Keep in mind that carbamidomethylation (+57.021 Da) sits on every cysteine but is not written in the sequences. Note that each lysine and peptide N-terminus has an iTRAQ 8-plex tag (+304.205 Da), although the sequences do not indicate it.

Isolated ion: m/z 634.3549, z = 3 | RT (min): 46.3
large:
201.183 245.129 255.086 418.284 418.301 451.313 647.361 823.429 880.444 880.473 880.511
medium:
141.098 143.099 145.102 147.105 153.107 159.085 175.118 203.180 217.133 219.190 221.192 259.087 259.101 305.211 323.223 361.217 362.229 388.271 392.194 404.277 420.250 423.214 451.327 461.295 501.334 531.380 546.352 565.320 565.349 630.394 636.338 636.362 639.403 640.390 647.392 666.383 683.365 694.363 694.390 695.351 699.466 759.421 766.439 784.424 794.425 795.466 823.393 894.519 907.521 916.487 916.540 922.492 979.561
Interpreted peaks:
ion	m/z
y1 +R	175.118
y3 +SV	361.217
y5 +FQ	636.338
y7 +PF	880.473
b1 +L	418.301
b3 +M[Oxidation]E	694.363
b4 +E	823.429
b5 +V	922.492
b2-CH4SO	501.334
b4-CH4SO	759.421
a3	666.383
int(PFF)	392.194
whole tag	305.211
ID: LM[Oxidation]EEVVPFFQSVR 95%
Formula: C80[13C]7H137N20[15N]O24S
Theoretical neutral mass: 1900.0071 Da
Matched intensity: 27%
Protein match: UDP-arabinopyranose mutase (Ahy_A04g018072, A0A445DCU5)
Protein positions: 284-296
Neutral mass: 1900.043 Da

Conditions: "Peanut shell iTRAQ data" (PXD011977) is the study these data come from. This sample is of Arachis hypogaea origin. Conditions of this sample: run type: fraction series; material: shell; extract: high-pH reversed-phase peptide fraction; itraq channels: mixed treatment conditions. Digested with trypsin. For these measurements the instrument was TripleTOF 5600.